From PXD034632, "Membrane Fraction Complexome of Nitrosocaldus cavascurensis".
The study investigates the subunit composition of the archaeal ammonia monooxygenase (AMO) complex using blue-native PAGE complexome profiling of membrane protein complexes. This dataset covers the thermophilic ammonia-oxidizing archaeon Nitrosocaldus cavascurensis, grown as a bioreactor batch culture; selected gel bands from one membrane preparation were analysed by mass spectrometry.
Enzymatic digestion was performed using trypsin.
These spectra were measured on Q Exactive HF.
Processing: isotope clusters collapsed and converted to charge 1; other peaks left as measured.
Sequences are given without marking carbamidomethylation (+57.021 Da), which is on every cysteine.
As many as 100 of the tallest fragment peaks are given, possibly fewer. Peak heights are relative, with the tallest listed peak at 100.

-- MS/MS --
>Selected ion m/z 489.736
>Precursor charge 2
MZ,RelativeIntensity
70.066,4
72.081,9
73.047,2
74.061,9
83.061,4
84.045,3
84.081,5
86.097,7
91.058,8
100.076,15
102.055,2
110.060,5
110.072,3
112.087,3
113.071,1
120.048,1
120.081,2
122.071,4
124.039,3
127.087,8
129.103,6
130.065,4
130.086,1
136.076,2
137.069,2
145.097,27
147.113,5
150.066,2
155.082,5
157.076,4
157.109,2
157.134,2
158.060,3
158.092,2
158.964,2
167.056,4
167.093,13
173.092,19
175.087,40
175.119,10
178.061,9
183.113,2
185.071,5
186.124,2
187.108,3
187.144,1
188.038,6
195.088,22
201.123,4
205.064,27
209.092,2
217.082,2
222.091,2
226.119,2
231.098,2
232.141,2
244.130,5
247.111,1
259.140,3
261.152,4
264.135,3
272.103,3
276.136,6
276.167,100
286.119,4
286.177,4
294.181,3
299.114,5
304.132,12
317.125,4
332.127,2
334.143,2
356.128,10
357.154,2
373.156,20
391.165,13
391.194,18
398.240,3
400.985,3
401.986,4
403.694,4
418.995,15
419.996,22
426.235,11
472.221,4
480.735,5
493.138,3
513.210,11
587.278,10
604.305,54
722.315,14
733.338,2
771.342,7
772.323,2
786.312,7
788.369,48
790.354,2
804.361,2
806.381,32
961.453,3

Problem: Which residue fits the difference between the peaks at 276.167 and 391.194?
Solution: Here the gap is 115.027, a match for aspartate (D) with its residue mass of 115.027.

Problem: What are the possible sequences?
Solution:
  ATW[Oxidation]NVDTR (confidence 90%)

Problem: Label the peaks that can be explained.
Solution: y1 = 175.12, y2 = 276.17, y3 = 391.19, y5 = 604.31, y6 = 806.38, y6^2 = 403.69, b2 = 173.09, b7 = 804.36, y1-18 = 157.11, y1-17 = 158.09, y2-17 = 259.14, y5-17 = 587.28, y6-18 = 788.37, b2-18 = 155.08, b3-18 = 357.15, a2 = 145.10, precursor-18^2 = 480.74, DT internal = 217.08, TW[Oxidation]-28 internal = 276.14, TW[Oxidation]-18 internal = 286.12, TW[Oxidation] internal = 304.13, W[Oxidation]N internal = 317.13, V immonium = 72.08, T immonium = 74.06, R-17 immonium = 112.09

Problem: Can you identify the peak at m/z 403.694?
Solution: The signal at m/z 403.694 is annotated y6^2: the last 6 residues (WNVDTR), charge 2+.